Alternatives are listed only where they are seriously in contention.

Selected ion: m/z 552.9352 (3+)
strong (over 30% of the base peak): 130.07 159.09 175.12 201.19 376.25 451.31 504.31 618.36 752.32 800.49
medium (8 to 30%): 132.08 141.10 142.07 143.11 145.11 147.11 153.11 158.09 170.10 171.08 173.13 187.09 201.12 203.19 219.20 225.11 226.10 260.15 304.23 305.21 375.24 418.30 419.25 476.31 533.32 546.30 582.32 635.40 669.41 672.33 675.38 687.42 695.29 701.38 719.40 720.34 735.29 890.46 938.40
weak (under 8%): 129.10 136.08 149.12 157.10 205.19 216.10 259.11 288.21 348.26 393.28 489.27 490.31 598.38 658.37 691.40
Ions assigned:
y1-NH3	158.09
imm(W)	159.09
internal-SL-CO	173.13
y1	175.12
internal-SL	201.12
internal-NT	216.10
internal-GNS	259.11
cleaved tag	305.21
a1	348.26
y3	375.24
b1	376.25
a2	476.31
y4	489.27
b2	504.31
y5	546.30
b3	618.36
y6	695.29
b4-H2O	701.38
b4	719.40
y7-NH3	735.29
y7	752.32
y8	938.40
Shortlist:
- [iTRAQ8plex]-AQNTWGC[Methylthio]GNSLR: very strong
Modified residues: an iTRAQ 8-plex tag on the N-terminus and methylthio (MMTS) blocking on C7 | Theoretical neutral mass: 1655.7815 Da | Precursor mass error: +1.4 ppm | Share of listed intensity explained: 52% | Backbone bonds with an ion: 10 of 11 | Protein match: Prelamin-A/C (LMNA, P02545) | Location: 516-527 | Measured neutral mass: 1655.784 Da | Order not shown by the fragments: S10-L11

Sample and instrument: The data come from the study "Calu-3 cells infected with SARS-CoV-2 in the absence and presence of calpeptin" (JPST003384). The biological material was derived from Homo sapiens. The study examines how the proteome of the human lung adenocarcinoma cell line Calu-3 changes on SARS-CoV-2 infection. Infection was done with and without calpeptin, a cysteine protease inhibitor that acts on the viral protease Mpro and on host cathepsin L and calpain. Each sample was fractionated, apparently by cation exchange, and the fractions were analysed by LC-MS/MS. Recorded for this sample: strain: Calu-3; material: cells. Protease for the digest: trypsin. Acquired on TripleTOF 5600.